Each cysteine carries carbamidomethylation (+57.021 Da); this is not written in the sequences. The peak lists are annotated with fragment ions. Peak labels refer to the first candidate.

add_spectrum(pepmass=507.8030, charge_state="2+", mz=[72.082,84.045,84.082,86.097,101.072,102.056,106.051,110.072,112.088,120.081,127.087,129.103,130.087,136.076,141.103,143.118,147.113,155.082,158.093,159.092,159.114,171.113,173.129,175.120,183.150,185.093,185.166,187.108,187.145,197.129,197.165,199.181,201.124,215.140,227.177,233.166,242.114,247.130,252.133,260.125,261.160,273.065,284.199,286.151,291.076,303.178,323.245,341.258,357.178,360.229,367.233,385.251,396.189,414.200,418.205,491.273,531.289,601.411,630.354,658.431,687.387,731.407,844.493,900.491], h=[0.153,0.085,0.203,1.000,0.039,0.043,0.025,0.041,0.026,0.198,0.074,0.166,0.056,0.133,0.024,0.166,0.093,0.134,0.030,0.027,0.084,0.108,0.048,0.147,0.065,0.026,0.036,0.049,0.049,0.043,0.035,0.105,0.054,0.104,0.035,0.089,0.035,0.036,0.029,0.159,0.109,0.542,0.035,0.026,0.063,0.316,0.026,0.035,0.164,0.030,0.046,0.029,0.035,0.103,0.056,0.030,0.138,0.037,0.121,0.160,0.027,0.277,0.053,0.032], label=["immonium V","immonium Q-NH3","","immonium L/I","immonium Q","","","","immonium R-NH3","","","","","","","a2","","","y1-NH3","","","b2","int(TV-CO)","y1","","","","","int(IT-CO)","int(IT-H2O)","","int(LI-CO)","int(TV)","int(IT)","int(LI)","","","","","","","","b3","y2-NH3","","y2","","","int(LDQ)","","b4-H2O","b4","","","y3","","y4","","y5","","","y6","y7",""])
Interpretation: GLITVLDQR
Match confidence: very high
Calculated monoisotopic mass: 1013.5869 Da; Error: +4.4 ppm; Share of listed intensity explained: 53%; Backbone bonds with an ion: 7 of 8; Species: Sordaria macrospora; Neutral mass: 1013.591 Da; Residues whose order the peaks leave open: G1-L2

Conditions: In terms of species, the sample is from Sordaria macrospora. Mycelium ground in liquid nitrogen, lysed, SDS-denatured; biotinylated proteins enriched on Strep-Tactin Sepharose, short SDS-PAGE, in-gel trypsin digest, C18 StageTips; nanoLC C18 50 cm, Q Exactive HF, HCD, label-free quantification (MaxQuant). Conditions of this sample: material: mycelium; medium: Sordaria Westergaard's medium with 50 nM biotin and 40 mg/L arginine; time: 4 days growth; treatment: biotin boost 10 µM, 30 min; extract: biotin affinity purification (Strep-Tactin). Digestion was done with trypsin. The experiment used Q Exactive HF as its mass spectrometer. The software merged each recognised isotope cluster into one peak at charge 1.